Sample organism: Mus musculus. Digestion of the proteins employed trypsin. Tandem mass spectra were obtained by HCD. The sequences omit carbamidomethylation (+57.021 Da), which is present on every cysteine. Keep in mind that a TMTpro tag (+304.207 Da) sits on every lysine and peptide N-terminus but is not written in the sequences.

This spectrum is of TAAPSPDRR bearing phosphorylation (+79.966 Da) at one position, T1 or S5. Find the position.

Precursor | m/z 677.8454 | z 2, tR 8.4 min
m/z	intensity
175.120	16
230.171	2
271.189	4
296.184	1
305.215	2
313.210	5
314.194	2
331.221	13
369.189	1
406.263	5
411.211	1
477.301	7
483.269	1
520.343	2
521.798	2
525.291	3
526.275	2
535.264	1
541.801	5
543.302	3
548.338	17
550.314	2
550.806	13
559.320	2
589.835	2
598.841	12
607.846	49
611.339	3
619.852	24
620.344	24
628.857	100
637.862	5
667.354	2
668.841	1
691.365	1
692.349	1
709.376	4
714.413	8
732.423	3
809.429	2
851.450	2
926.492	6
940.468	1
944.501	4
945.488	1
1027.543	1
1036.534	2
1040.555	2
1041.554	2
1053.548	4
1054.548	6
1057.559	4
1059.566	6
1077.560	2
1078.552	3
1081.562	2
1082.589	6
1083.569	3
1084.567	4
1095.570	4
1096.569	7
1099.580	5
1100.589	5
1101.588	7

The site is S5: TAAPS[Phospho]PDRR. A modification at S5 accounts for b1 at 406.263, b2 at 477.301 and b3 at 548.338, whereas one at T1 does not.

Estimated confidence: secure, 99%
Interpreted peaks: 628.857 -> precursor-H3PO4²⁺ | 548.338 -> b3 | 175.120 -> y1 | 331.221 -> y2 | 714.413 -> b5-H3PO4 | 477.301 -> b2 | 1082.589 -> b8-H3PO4 | 926.492 -> b7-H3PO4 | 406.263 -> b1 | 541.801 -> b8-H3PO4²⁺ | 313.210 -> y2-H2O | 709.376 -> y6-H3PO4 | 543.302 -> y4 | 525.291 -> y4-H2O | 314.194 -> y2-NH3 | 520.343 -> a3 | 851.450 -> y8-H3PO4 | 526.275 -> y4-NH3 | 305.215 -> cleaved tag | 668.841 -> precursor-H2O²⁺ | 369.189 -> internal PDR